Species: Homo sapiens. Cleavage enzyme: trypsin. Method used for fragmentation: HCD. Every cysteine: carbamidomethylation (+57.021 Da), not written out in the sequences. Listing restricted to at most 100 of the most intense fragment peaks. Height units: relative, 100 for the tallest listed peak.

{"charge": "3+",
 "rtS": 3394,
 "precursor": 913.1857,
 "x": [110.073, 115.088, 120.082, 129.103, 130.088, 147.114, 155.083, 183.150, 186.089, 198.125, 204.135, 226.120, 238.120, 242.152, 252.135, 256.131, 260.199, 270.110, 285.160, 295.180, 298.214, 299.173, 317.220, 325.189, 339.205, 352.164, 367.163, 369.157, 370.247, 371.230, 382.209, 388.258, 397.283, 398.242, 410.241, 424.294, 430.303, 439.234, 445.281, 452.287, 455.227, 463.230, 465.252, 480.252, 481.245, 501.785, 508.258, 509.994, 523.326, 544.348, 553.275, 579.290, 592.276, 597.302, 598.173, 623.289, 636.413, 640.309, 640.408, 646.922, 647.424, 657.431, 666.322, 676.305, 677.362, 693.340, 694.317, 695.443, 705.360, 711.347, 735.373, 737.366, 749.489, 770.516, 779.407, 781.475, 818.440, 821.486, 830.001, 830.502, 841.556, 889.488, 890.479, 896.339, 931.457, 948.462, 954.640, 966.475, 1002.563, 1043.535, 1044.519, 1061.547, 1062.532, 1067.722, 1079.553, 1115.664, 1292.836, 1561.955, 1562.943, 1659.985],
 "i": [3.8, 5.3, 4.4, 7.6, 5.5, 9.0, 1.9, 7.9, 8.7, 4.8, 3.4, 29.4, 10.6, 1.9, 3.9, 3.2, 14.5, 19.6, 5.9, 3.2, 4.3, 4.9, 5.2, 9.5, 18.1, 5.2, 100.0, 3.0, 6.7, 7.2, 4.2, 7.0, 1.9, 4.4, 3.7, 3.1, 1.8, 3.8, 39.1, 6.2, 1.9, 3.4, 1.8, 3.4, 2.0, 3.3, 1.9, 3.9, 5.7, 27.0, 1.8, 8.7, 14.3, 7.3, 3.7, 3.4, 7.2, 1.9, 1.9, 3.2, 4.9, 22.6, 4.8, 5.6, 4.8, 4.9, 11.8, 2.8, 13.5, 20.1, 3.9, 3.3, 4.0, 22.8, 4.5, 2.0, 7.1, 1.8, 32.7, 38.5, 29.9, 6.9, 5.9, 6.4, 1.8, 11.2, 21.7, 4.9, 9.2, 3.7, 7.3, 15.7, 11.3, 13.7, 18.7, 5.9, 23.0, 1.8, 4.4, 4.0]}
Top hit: ASGGGGPINPASLPPGDPQLIAIIVGQLK
Chance of being right: 99%
Other possibilities: -
Mods: none; Formula: C123H205N33O37; Monoisotopic mass: 2736.5174 Da; Precursor error: +6.5 ppm; Share of listed intensity explained: 78%; Bond coverage: 16 of 28; From protein: Biorientation of chromosomes in cell division protein 1-like 2 (BOD1L2, Q8IYS8); Species: Homo sapiens; Residues the ladder does not order: A1-I8, P10-S12, P15-D17, P18-Q19
Annotation: {"y1": 147.114, "y2": 260.199, "y3": 388.258, "y4": 445.281, "y5": 544.348, "y6": 657.431, "y7": 770.516, "y8": 841.556, "y9": 954.640, "y10": 1067.722, "y12": 1292.836, "y12^2": 646.922, "y15^2": 781.475, "y16^2": 830.001, "b8": 597.302, "b9": 711.347, "b12": 966.475, "b13": 1079.553, "y1-H2O": 129.103, "y1-NH3": 130.088, "y3-H2O": 370.247, "y3-NH3": 371.230, "y6-NH3": 640.408, "y16-NH3^2": 821.486, "b6-H2O": 369.157, "b8-H2O": 579.290, "b9-H2O": 693.340, "b9-NH3": 694.317, "b12-H2O": 948.462, "b13-H2O": 1061.547, "b13-NH3": 1062.532, "int GP": 155.083, "int GQ": 186.089, "int PQ-CO": 198.125, "int PQ": 226.120, "int PAS-H2O": 238.120, "int QL": 242.152, "int PPG": 252.135, "int PAS": 256.131, "int PGD": 270.110, "int LIA": 298.214, "int GQL": 299.173, "int PIN": 325.189, "int PQL": 339.205, "int PPGD": 367.163, "int GPIN": 382.209, "int AIIV": 397.283, "int IVGQ": 398.242, "int PQLI": 452.287, "int PQLIA": 523.326, "int PPGDPQ": 592.276, "int PQLIAI": 636.413, "y12^2+i": 647.424, "y16^2+i": 830.502}